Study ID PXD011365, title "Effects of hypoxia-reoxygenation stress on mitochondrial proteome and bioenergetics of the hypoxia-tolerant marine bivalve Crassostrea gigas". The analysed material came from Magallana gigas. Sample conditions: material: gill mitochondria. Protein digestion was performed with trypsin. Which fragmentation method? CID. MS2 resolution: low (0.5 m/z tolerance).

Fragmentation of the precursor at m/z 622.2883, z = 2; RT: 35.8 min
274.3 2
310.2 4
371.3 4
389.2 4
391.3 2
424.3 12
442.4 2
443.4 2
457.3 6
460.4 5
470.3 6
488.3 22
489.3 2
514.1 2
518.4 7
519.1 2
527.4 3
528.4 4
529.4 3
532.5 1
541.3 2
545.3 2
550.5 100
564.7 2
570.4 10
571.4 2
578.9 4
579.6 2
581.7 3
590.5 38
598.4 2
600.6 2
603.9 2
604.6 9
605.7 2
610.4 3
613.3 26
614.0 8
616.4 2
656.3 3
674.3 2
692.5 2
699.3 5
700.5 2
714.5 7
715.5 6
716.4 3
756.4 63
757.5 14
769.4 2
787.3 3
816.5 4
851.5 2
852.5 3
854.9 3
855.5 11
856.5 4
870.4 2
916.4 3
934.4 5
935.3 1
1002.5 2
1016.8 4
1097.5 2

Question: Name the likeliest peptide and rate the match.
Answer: SGPM[Oxidation]VGELM[Oxidation]YK [firm]

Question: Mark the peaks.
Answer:
310.2,y2
457.3,y3
570.4,y4
699.3,y5
756.4,y6
855.5,y7
1002.5,y8
550.5,y9^2
578.9,y10^2
389.2,b4
488.3,b5
545.3,b6
674.3,b7
787.3,b8
934.4,b9
1097.5,b10
371.3,b4-18
470.3,b5-18
527.4,b6-18
656.3,b7-18
769.4,b8-18
916.4,b9-18
613.3,parent-18^2
489.3,b5 M+1
571.4,y4 M+1
700.5,y5 M+1
757.5,y6 M+1
856.5,y7 M+1
935.3,b9 M+1